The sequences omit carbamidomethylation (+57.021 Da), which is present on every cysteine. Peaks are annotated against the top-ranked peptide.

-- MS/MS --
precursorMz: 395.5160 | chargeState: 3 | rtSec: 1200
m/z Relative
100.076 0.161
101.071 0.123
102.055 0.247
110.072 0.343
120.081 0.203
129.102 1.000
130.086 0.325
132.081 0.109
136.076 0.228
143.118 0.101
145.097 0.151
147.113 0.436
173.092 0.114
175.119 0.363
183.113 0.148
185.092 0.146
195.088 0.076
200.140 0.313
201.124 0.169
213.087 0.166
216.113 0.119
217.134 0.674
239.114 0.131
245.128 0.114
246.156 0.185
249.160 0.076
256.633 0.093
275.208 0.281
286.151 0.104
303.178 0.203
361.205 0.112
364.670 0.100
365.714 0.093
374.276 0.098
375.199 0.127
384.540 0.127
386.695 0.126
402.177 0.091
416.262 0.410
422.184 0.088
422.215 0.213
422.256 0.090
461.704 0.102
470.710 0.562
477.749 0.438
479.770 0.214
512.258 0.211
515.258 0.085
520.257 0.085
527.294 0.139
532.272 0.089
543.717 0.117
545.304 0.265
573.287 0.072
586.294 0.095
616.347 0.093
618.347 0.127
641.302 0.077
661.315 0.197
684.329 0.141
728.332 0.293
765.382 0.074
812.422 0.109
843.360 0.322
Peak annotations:
  175.119 y1
  246.156 y2
  375.199 y3
  512.258 y4
  256.633 y4(2+)
  641.302 y5
  728.332 y6
  364.670 y6(2+)
  843.360 y7
  422.184 y7(2+)
  470.710 y8(2+)
  245.128 b2
  461.704 y8-18(2+)
  217.134 a2
  102.055 immonium E
  110.072 immonium H
  120.081 immonium F
Candidates, best first:
  PFPDSEHEAR (prob. 99%)
Mods: none
Precursor error: +0.3 ppm
Share of listed intensity explained: 33%
Source protein: Cis-aconitate decarboxylase (Acod1, P54987)
Location: 323-332
Species: Mus musculus
Measured neutral mass: 1183.526 Da
Order not shown by the fragments: P1-F2

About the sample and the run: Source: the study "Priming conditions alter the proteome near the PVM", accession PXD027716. Derived from Mus musculus. Sample details: strain: T. gondii ME49 expressing GFP and luciferase; material: bone marrow-derived dendritic cells; treatment: Toxoplasma gondii infection; time: 2 h post-infection. Protein digestion was performed with trypsin. MS instrument: Q Exactive HF | fragmentation: HCD.